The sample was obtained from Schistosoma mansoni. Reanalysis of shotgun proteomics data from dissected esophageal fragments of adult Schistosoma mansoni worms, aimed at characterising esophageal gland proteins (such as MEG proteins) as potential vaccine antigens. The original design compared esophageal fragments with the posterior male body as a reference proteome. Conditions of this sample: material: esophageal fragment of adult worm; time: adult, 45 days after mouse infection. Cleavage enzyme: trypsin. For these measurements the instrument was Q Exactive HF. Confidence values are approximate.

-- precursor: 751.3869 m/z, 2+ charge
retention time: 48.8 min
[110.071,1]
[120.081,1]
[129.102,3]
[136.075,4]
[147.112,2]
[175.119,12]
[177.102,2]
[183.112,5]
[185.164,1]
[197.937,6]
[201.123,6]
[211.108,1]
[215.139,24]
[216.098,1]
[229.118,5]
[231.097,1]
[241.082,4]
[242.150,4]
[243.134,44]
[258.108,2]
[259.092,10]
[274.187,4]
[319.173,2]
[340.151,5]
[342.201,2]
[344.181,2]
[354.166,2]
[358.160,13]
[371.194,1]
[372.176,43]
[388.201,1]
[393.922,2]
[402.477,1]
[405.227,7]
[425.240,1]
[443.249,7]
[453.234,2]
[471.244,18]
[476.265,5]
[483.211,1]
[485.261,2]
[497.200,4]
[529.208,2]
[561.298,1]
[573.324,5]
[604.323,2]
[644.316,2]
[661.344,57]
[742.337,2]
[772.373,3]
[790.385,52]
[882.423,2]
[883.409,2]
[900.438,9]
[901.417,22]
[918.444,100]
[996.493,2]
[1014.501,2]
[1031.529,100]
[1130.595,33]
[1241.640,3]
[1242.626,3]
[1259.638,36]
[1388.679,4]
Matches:
- IEEVIQEGQAMVR (very strong, 99%)
Molecular formula: C63H108N18O22S
Mass error: -0.9 ppm
Explained intensity: 91%
Assigned peaks: y1 +R (175.119), y2 +V (274.187), y3 +M (405.227), y4 +A (476.265), y5 +Q (604.323), y6 +G (661.344), y7 +E (790.385), y8 +Q (918.444), y9 +I (1031.529), y10 +V (1130.595), y11 +E (1259.638), y12 +E (1388.679), b2 +IE (243.134), b3 +E (372.176), b4 +V (471.244), y3-17 (388.201), y6-17 (644.316), y7-18 (772.373), y8-18 (900.438), y8-17 (901.417), y9-17 (1014.501), b3-18 (354.166), b4-18 (453.234), a2 (215.139), a3 (344.181), a4 (443.249), internal-EV-28 (201.123), internal-EV-18 (211.108), internal-EV (229.118), internal-EE-28 (231.097), internal-EE-18 (241.082), internal-IQ (242.150), internal-QE (258.108), internal-EE (259.092), internal-EEV-18 (340.151), internal-EVI (342.201), internal-EEV (358.160), internal-IQE (371.194)